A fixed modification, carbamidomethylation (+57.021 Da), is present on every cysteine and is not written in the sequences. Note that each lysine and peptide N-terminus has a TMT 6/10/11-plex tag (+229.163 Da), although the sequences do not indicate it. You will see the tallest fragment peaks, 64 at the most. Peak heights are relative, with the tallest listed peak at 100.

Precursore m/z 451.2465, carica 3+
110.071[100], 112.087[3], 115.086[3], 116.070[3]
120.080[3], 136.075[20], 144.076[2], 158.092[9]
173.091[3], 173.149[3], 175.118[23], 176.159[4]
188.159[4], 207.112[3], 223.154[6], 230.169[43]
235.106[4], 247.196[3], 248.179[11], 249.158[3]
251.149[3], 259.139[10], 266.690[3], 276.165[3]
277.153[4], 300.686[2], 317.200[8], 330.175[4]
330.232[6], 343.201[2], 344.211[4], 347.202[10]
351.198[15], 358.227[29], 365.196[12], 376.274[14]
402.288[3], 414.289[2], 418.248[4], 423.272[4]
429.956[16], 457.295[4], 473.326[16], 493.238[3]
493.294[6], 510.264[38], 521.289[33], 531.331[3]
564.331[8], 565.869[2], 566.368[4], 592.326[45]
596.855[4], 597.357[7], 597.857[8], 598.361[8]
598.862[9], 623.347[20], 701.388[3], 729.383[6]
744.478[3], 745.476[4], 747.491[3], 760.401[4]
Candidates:
- QYAHIYATR (99%)
Bonds covered: 8 of 8
Protein: DNA polymerase delta subunit 2 (Pold2, O35654)
Position in protein: 49-57
Observed mass: 1350.718 Da
Order not shown by the fragments: none
Interpreted peaks:
110.071[100] imm(H), 112.087[3] imm(R-NH3), 115.086[3] unassigned, 116.070[3] unassigned
120.080[3] unassigned, 136.075[20] imm(Y), 144.076[2] unassigned, 158.092[9] y1-NH3
173.091[3] int AT, 173.149[3] unassigned, 175.118[23] y1, 176.159[4] unassigned
188.159[4] unassigned, 207.112[3] int YA-CO, 223.154[6] int HI-CO, 230.169[43] intact tag
235.106[4] int YA, 247.196[3] unassigned, 248.179[11] unassigned, 249.158[3] int IY-CO
251.149[3] int HI, 259.139[10] y2-NH3, 266.690[3] unassigned, 276.165[3] y2
277.153[4] int IY, 300.686[2] unassigned, 317.200[8] unassigned, 330.175[4] y3-NH3
330.232[6] a1, 343.201[2] unassigned, 344.211[4] unassigned, 347.202[10] y3
351.198[15] unassigned, 358.227[29] b1, 365.196[12] b4^2, 376.274[14] unassigned
402.288[3] unassigned, 414.289[2] unassigned, 418.248[4] unassigned, 423.272[4] unassigned
429.956[16] unassigned, 457.295[4] unassigned, 473.326[16] unassigned, 493.238[3] y4-NH3
493.294[6] a2, 510.264[38] y4, 521.289[33] b2, 531.331[3] unassigned
564.331[8] a3, 565.869[2] unassigned, 566.368[4] unassigned, 592.326[45] b3
596.855[4] unassigned, 597.357[7] unassigned, 597.857[8] unassigned, 598.361[8] unassigned
598.862[9] unassigned, 623.347[20] y5, 701.388[3] a4, 729.383[6] b4
744.478[3] unassigned, 745.476[4] unassigned, 747.491[3] unassigned, 760.401[4] y6

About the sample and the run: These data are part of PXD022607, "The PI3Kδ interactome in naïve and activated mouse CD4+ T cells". The sample analysed here came from Mus musculus. Experimental condition: material: CD4+ T cell blasts; extract: streptavidin affinity purification; mixed: p110δ-AviTag vs control pull-down, unstimulated vs TCR-stimulated. Proteolysis was carried out with trypsin. Measured on Q Exactive Plus (HCD).